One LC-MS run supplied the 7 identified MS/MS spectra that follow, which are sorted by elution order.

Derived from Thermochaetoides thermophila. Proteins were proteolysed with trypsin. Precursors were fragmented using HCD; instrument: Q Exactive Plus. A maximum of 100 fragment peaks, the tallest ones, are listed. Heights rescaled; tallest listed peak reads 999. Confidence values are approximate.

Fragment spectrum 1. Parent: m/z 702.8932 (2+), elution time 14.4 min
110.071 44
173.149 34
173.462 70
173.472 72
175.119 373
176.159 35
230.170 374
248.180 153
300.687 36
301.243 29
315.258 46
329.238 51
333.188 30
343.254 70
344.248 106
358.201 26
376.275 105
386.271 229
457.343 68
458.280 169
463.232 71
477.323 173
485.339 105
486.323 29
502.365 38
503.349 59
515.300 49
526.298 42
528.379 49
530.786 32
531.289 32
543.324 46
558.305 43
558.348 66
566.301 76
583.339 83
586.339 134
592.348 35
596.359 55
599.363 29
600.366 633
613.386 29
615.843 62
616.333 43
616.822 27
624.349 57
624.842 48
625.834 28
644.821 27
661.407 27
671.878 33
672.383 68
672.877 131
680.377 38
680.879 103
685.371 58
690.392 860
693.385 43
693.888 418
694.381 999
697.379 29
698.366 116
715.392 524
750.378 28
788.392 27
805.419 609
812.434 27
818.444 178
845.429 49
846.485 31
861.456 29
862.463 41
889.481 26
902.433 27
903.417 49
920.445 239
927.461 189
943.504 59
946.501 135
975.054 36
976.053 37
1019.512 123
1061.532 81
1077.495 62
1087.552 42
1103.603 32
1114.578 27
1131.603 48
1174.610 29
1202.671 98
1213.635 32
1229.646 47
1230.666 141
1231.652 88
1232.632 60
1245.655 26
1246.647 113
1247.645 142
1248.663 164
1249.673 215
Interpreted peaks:
  376.275 y1 +K[TMT6plex]
  477.323 y2 +T
  592.348 y3 +D
  818.444 y5 +PE
  889.481 y6 +A
  946.501 y7 +G
  1061.532 y8 +D
  343.254 b1 +[TMT6plex]-L
  458.280 b2 +D
  515.300 b3 +G
  586.339 b4 +A
  812.434 b6 +PE
  927.461 b7 +D
  315.258 a1
  558.348 a4
  693.385 precursor-H2O++
  230.170 whole tag
  693.888 precursor-H2O++ M+1
Call: [TMT6plex]-LDGAPEDTK[TMT6plex] selected as M+1 [0.99]

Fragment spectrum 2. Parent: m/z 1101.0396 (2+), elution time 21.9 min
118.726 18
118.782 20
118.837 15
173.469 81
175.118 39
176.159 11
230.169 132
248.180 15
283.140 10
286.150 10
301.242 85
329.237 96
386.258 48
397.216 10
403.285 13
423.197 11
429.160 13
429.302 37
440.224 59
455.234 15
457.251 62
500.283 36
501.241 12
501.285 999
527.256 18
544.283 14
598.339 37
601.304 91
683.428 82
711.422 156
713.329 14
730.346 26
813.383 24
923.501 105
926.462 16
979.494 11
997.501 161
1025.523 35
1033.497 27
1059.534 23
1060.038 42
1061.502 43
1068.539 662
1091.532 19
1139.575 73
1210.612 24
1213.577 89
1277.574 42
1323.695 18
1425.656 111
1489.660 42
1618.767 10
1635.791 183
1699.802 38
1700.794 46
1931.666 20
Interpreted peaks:
  175.118 y1 +R
  457.251 y4 +PGQ
  544.283 y5 +S
  601.304 y6 +G
  730.346 y7 +E
  1061.502 y10 +ALM[Oxidation]
  1277.574 y12 +TD
  1489.660 y14 +PD
  1699.802 y16 +PL
  329.237 b1 +[TMT6plex]-V
  386.258 b2 +G
  501.285 b3 +D
  598.339 b4 +P
  711.422 b5 +L
  923.501 b7 +PD
  1139.575 b9 +TD
  1210.612 b10 +A
  1323.695 b11 +L
  286.150 y2-NH3
  440.224 y4-NH3
  527.256 y5-NH3
  813.383 y8-CH4SO
  926.462 y9-CH4SO
  997.501 y10-CH4SO
  1213.577 y12-CH4SO
  1425.656 y14-CH4SO
  1635.791 y16-CH4SO
  301.242 a1
  683.428 a5
  1068.539 precursor-CH4SO++
  1091.532 precursor-H2O++
  283.140 int. PGQ
  429.160 int. PDTD
  230.169 whole tag
  1700.794 y16 M+1
Call: [TMT6plex]-VGDPLPDTDALM[Oxidation]EGSPGQR selected as M+1 [0.99]

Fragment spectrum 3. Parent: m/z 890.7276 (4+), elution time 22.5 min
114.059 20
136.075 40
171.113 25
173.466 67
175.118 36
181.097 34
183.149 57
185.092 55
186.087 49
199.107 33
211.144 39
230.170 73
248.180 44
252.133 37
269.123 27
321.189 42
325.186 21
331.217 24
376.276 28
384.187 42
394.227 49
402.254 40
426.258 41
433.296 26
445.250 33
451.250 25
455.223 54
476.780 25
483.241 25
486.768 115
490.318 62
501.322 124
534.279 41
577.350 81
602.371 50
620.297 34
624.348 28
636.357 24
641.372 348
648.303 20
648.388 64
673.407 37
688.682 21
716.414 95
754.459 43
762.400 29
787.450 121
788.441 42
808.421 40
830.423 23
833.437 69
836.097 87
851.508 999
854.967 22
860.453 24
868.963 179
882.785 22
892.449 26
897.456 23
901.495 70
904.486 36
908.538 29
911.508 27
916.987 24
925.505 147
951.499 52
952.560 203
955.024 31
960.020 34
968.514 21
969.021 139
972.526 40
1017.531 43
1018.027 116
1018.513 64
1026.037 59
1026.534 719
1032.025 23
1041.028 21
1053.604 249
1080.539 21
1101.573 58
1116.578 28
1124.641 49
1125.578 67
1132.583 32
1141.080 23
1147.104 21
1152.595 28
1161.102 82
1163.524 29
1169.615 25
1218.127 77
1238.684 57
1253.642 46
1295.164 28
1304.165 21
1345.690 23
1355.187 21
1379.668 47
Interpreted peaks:
  175.118 y1 +R
  445.250 y4 +QAA
  641.372 y6 +PV
  321.189 y6++
  754.459 y7 +L
  851.508 y8 +P
  426.258 y8++
  952.560 y9 +T
  476.780 y9++
  1053.604 y10 +T
  1124.641 y11 +A
  1238.684 y12 +N
  331.217 b1 +[TMT6plex]-T
  402.254 b2 +A
  501.322 b3 +V
  602.371 b4 +T
  716.414 b5 +N
  787.450 b6 +A
  901.495 b7 +N
  972.526 b8 +A
  1101.573 b9 +E
  1379.668 b11 +YD
  868.963 b12++ +K[TMT6plex]
  925.505 b13++ +L
  969.021 b14++ +S
  1026.534 b15++ +D
  1125.578 b17++ +PT
  1161.102 b18++ +A
  1218.127 b19++ +N
  1253.642 b20++ +A
  1304.165 b21++ +T
  624.348 y6-NH3
  860.453 b12-NH3++
  916.987 b13-NH3++
  960.020 b14-H2O++
  1017.531 b15-H2O++
  1018.027 b15-NH3++
  1116.578 b17-H2O++
  1152.595 b18-NH3++
  1295.164 b21-H2O++
  1345.690 b22-H2O++
  171.113 int. AV
  181.097 int. PT-H2O
  183.149 int. PL-CO
  186.087 int. NA
  199.107 int. PT
  211.144 int. PL
  325.186 int. PVQ
  384.187 int. PTAN
  455.223 int. PTANA
  636.357 int. YDK[TMT6plex]
  673.407 int. DK[TMT6plex]LS
  136.075 Y immonium
  230.170 whole tag
Call: [TMT6plex]-TAVTNANAEYDK[TMT6plex]LSDPTANATTPLPVQAAR selected as M+1 [0.99]

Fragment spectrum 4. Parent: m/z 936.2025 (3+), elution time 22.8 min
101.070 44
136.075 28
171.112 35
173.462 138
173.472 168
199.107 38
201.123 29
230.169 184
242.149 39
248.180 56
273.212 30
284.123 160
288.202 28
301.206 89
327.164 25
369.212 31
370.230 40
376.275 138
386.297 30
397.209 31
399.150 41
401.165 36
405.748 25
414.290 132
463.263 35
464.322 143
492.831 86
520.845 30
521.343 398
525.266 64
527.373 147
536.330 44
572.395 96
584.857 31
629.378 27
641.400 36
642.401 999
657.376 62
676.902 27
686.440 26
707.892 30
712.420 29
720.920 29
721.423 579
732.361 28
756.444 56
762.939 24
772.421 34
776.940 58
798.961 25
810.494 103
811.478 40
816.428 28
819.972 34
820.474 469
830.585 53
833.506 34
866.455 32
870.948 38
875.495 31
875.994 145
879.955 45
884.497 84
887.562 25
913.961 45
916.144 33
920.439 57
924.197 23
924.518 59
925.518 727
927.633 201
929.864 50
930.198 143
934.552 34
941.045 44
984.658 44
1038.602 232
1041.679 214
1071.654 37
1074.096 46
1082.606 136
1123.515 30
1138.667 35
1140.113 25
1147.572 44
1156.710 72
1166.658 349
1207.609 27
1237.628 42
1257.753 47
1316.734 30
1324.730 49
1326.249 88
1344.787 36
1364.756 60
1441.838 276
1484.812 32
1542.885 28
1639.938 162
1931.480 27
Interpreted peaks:
  376.275 y1 +K[TMT6plex]
  830.585 y3 +PK[TMT6plex]
  927.633 y4 +P
  464.322 y4++
  984.658 y5 +G
  492.831 y5++
  1041.679 y6 +G
  521.343 y6++
  1156.710 y7 +D
  1257.753 y8 +T
  629.378 y8++
  1344.787 y9 +S
  1441.838 y10 +P
  721.423 y10++
  1542.885 y11 +T
  1639.938 y12 +P
  820.474 y12++
  884.497 y13++ +Q
  941.045 y14++ +I
  1082.606 y17++ +PAD
  1140.113 y18++ +D
  301.206 b1 +[TMT6plex]-A
  414.290 b2 +L
  527.373 b3 +L
  642.401 b4 +D
  810.494 b6 +PA
  925.518 b7 +D
  1038.602 b8 +I
  1166.658 b9 +Q
  1364.756 b11 +PT
  712.420 y10-H2O++
  762.939 y11-H2O++
  875.495 y13-H2O++
  875.994 y13-NH3++
  1074.096 y17-NH3++
  273.212 a1
  386.297 a2
  1138.667 a9
  929.864 precursor-H2O+++
  930.198 precursor-NH3+++
  171.112 int. PT-CO
  199.107 int. PT
  242.149 int. IQ
  284.123 int. DPA
  327.164 int. QPT
  397.209 int. LDPA
  399.150 int. DPAD
  401.165 int. PSTD
  525.266 int. PADIQ
  101.070 Q immonium
  230.169 whole tag
Call: [TMT6plex]-ALLDPADIQPTPSTDGGPPK[TMT6plex]K[TMT6plex] selected as M+1 [0.99]

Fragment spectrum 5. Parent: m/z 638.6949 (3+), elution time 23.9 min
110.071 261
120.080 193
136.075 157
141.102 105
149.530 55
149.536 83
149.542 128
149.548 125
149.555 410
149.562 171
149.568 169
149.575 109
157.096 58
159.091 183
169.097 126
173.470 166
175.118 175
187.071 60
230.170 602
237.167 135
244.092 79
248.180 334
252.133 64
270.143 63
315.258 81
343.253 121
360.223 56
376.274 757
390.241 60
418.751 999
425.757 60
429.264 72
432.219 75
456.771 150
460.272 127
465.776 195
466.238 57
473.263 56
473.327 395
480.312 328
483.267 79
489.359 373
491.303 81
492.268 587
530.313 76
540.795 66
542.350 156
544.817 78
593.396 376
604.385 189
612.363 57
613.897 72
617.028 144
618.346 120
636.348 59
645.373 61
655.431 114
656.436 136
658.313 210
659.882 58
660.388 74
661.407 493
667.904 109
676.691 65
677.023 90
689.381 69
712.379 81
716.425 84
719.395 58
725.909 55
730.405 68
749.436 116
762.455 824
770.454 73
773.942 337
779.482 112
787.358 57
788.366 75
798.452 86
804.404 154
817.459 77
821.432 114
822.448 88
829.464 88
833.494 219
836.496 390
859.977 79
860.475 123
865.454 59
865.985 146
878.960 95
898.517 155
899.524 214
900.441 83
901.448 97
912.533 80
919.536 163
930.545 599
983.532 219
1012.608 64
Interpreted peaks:
  376.274 y1 +K[TMT6plex]
  489.359 y2 +L
  604.385 y3 +D
  661.407 y4 +G
  762.455 y5 +T
  833.494 y6 +A
  930.545 y7 +P
  465.776 y7++
  343.253 b1 +[TMT6plex]-I
  480.312 b2 +H
  593.396 b3 +L
  779.482 b4 +W
  390.241 b4++
  836.496 b5 +G
  418.751 b5++
  983.532 b6 +M[Oxidation]
  492.268 b6++
  540.795 b7++ +P
  912.533 y7-H2O
  456.771 y7-H2O++
  919.536 b6-CH4SO
  483.267 b6-H2O++
  315.258 a1
  617.028 precursor-CH4SO+++
  141.102 int. PA-CO
  169.097 int. PA
  252.133 int. PAT-H2O
  270.143 int. PAT
  110.071 H immonium
  159.091 W immonium
  230.170 whole tag
Call: [TMT6plex]-IHLWGM[Oxidation]PATGDLK[TMT6plex] selected as M+1 [0.99]

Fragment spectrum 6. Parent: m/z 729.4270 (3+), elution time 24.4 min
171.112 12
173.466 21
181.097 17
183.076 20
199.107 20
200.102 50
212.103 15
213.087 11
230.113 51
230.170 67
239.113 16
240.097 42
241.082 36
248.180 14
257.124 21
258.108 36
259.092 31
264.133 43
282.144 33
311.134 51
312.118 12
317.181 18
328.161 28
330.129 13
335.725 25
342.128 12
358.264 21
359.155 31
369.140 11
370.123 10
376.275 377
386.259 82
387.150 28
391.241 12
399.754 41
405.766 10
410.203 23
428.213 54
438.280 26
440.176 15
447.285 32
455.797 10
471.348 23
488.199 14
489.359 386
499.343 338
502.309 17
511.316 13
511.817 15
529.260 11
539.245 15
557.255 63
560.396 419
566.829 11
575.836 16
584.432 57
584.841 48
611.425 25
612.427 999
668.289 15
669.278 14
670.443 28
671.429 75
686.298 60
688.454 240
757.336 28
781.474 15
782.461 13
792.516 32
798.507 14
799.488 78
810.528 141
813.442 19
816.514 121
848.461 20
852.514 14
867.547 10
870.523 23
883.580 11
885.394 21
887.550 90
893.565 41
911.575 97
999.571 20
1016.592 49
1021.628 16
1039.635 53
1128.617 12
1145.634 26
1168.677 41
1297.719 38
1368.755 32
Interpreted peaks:
  376.275 y1 +K[TMT6plex]
  489.359 y2 +L
  560.396 y3 +A
  688.454 y4 +Q
  816.514 y5 +Q
  887.550 y6 +A
  1016.592 y7 +E
  1145.634 y8 +E
  386.259 b2 +[TMT6plex]-GV
  499.343 b3 +I
  612.427 b4 +I
  810.528 b6 +PT
  911.575 b7 +T
  1039.635 b8 +Q
  1168.677 b9 +E
  1297.719 b10 +E
  1368.755 b11 +A
  670.443 y4-H2O
  671.429 y4-NH3
  799.488 y5-NH3
  870.523 y6-NH3
  999.571 y7-NH3
  1128.617 y8-NH3
  792.516 b6-H2O
  893.565 b7-H2O
  1021.628 b8-H2O
  358.264 a2
  471.348 a3
  584.432 a4
  883.580 a7
  171.112 int. PT-CO
  181.097 int. PT-H2O
  199.107 int. PT
  200.102 int. AQ
  212.103 int. TQ-H2O
  230.113 int. TQ
  240.097 int. QE-H2O
  241.082 int. EE-H2O
  257.124 int. QQ
  258.108 int. QE
  259.092 int. EE
  312.118 int. EEA-H2O
  328.161 int. AQQ
  330.129 int. EEA
  359.155 int. TQE
  369.140 int. QEE-H2O
  387.150 int. QEE
  428.213 int. PTTQ
  488.199 int. TQEE
  557.255 int. PTTQE
  686.298 int. PTTQEE
  230.170 whole tag
Call: [TMT6plex]-GVIIPTTQEEAQQALK[TMT6plex] selected as M+2 [0.99]

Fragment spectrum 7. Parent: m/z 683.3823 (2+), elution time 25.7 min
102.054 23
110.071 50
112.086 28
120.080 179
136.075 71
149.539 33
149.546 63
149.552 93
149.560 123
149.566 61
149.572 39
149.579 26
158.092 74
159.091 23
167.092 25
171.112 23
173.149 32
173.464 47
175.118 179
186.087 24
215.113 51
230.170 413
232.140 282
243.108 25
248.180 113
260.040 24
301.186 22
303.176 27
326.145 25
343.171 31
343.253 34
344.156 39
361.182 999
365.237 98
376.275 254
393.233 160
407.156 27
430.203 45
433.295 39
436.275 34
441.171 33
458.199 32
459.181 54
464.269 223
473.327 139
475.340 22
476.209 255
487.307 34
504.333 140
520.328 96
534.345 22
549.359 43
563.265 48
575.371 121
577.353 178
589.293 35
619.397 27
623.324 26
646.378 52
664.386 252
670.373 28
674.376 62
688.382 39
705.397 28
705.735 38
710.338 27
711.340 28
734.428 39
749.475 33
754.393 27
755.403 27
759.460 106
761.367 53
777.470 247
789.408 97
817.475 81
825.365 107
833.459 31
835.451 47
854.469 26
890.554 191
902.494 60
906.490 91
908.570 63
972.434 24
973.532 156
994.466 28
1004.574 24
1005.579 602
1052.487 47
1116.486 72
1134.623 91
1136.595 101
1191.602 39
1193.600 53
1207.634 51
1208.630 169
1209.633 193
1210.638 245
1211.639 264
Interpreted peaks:
  175.118 y1 +R
  232.140 y2 +G
  361.182 y3 +E
  476.209 y4 +N[Deamidated]
  589.293 y5 +L
  789.408 y7 +SL
  902.494 y8 +I
  973.532 y9 +A
  393.233 b1 +[TMT6plex]-Y
  464.269 b2 +A
  577.353 b3 +I
  664.386 b4 +S
  777.470 b5 +L
  890.554 b6 +L
  1005.579 b7 +N[Deamidated]
  1134.623 b8 +E
  158.092 y1-NH3
  215.113 y2-NH3
  343.171 y3-H2O
  344.156 y3-NH3
  458.199 y4-H2O
  459.181 y4-NH3
  646.378 b4-H2O
  759.460 b5-H2O
  365.237 a1
  436.275 a2
  549.359 a3
  749.475 a5
  674.376 precursor-H2O++
  102.054 E immonium
  112.086 R-NH3 immonium
  136.075 Y immonium
  230.170 whole tag
Call: [TMT6plex]-YAISLLN[Deamidated]EGR [0.99]